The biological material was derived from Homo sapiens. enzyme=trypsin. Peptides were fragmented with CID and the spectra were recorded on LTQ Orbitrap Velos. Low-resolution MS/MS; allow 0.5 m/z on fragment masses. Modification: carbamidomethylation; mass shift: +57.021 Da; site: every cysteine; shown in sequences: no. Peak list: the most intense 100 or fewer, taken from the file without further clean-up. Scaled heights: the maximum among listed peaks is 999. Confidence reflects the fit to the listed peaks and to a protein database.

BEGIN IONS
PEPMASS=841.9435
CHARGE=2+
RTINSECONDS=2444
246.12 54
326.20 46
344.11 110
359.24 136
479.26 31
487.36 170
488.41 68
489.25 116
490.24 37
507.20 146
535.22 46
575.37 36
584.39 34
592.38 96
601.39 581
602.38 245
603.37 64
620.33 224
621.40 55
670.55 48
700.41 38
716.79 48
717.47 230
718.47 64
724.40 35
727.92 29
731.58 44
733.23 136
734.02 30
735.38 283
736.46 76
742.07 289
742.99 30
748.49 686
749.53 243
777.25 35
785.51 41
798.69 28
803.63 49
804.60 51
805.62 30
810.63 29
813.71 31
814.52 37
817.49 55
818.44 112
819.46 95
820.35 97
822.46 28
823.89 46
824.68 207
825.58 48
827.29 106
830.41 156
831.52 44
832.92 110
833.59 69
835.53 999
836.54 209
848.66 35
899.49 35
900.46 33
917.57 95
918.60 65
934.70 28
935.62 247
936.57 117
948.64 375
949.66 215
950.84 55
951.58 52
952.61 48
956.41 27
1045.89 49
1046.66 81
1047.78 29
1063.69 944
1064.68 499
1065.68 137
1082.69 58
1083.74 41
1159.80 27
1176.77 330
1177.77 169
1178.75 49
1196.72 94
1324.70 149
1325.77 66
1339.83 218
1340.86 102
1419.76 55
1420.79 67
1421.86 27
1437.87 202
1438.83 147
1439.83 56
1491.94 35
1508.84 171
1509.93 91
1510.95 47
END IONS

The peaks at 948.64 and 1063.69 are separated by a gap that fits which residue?
The distance between the peaks is 115.05, which fits the residue mass of aspartate (D), 115.03.

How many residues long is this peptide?
A total of 14 residues.

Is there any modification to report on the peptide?
Yes, it has methylation on E3.

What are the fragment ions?
246.12 is y2 | 326.20 is b3-H2O | 359.24 is y3 | 479.26 is a4 | 487.36 is y4 | 488.41 is y4 13C | 489.25 is b4-H2O | 490.24 is b4-H2O 13C | 507.20 is b4 | 584.39 is y5-NH3 | 592.38 is a5 | 601.39 is y5 | 620.33 is b5 | 621.40 is b5 13C | 670.55 is y11 2+ | 717.47 is b6-H2O | 718.47 is b6-H2O 13C | 735.38 is b6 | 736.46 is b6 13C | 742.07 is y12 2+ | 748.49 is y6 | 749.53 is y6 13C | 798.69 is y13 2+ | 817.49 is y7-H2O | 818.44 is y7-NH3 | 830.41 is b7-H2O | 831.52 is b7-H2O 13C | 832.92 is precursor-H2O 2+ | 835.53 is y7 | 836.54 is y7 13C | 848.66 is b7 | 917.57 is b8-H2O | 918.60 is b8-H2O 13C | 935.62 is b8 | 936.57 is b8 13C | 948.64 is y8 | 949.66 is y8 13C | 1046.66 is y9-NH3 | 1047.78 is y9-NH3 13C | 1063.69 is y9 | 1064.68 is y9 13C | 1082.69 is b9 | 1083.74 is b9 13C | 1176.77 is y10 | 1177.77 is y10 13C | 1196.72 is b10 | 1324.70 is b11 | 1325.77 is b11 13C | 1339.83 is y11 | 1340.86 is y11 13C | 1419.76 is b12-H2O | 1420.79 is b12-NH3 | 1421.86 is b12-NH3 13C | 1437.87 is b12 | 1438.83 is b12 13C | 1508.84 is b13 | 1509.93 is b13 13C

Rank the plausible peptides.
SLE(+14.02)YLDLSFNQIAR - 90%

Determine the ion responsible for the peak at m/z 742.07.
m/z 742.07 corresponds to y12 2+, i.e. the last 12 residues (EYLDLSFNQIAR), charge 2+.

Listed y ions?
y2, y3, y4, y5, y6, y7, y8, y9, y10, y11, y12 and y13.

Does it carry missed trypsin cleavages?
The peptide contains none.